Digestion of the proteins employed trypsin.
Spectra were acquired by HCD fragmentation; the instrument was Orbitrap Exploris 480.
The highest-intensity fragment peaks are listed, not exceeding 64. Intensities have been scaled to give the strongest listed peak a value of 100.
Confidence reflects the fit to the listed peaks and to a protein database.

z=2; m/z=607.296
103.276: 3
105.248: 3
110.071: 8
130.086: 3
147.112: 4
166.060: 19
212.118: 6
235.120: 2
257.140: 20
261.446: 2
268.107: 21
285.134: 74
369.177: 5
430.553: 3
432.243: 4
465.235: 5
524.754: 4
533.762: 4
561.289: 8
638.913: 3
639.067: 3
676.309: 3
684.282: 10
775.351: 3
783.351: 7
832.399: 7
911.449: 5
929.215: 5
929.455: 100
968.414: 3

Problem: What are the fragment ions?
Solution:
y1 147.11
y4 432.24
y5 561.29
y6 676.31
y8 832.40
y9 929.46
y9²⁺ 465.24
y10²⁺ 533.76
b2 285.13
b9 968.41
y1-NH3 130.09
y9-H2O 911.45
y10-H2O²⁺ 524.75
a2 257.14
int. HP 235.12
int. PGVD 369.18
Imm-H 110.07

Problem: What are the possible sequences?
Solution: {"FHPGVDEGEVK": "high, 99%"}

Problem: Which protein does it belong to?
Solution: Glutamate dehydrogenase (CPZ25_017985, A0A4P9CEG8), residues 74 to 84.